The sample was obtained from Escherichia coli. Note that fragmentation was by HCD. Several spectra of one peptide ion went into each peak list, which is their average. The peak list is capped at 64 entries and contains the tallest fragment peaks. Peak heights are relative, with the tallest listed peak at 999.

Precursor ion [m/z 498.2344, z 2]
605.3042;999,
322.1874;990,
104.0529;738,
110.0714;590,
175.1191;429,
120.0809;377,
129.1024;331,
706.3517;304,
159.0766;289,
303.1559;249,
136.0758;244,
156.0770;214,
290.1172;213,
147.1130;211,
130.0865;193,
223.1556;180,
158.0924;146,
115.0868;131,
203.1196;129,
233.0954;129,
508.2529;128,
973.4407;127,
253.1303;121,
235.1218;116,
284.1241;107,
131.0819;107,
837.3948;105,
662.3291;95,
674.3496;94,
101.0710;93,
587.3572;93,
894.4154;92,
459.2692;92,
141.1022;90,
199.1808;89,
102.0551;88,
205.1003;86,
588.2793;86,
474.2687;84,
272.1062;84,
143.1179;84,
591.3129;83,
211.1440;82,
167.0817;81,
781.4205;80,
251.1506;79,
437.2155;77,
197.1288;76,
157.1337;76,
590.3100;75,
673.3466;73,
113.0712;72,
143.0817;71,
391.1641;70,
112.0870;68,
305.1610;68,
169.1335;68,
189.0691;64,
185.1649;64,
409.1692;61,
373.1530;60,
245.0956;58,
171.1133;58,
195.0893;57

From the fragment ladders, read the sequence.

With a charge of 2+, the precursor at m/z 498.2344 amounts to 994.454 Da as a neutral molecule.

The y ions, taken from the C-terminus, build up from water plus a proton (19.018):
y1 175.1191: +156.1013 = R
y2 322.1874: +147.0683 = F
y3 437.2155: +115.0281 = D
y4 508.2529: +71.0374 = A
y5 605.3042: +97.0513 = P
y6 706.3517: +101.0475 = T
y7 837.3948: +131.0431 = M
y8 894.4154: +57.0206 = G
Between the last y ion and the whole peptide (MH+): 101.05 = T

b series, N-terminal end first, starting from the mass of a proton (1.007):
b2 159.0766: +158.0693 = possibly A + S, or G + T (order not shown)
b3 290.1172: +131.0406 = M
b4 391.1641: +101.0469 = T

Assigned peptide TGMTPADFR, theoretical mass 994.454 Da.

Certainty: 0.99
Ion assignments: y(1) (175.1191); y(2) (322.1874); y(3) (437.2155); y(4) (508.2529); y(5) (605.3042); y(5)^2 (303.1559); y(6) (706.3517); y(7) (837.3948); y(8) (894.4154); b(2) (159.0766); b(3) (290.1172); b(4) (391.1641); y(1)-NH3 (158.0924); y(2)-NH3 (305.1610); y(5)-NH3 (588.2793); b(3)-H2O (272.1062); b(4)-H2O (373.1530); a(2) (131.0819); internal GM (189.0691); internal MT-CO (205.1003); internal MT (233.0954); internal PAD (284.1241); immonium M (104.0529); immonium R-NH3 (112.0870); immonium F (120.0809)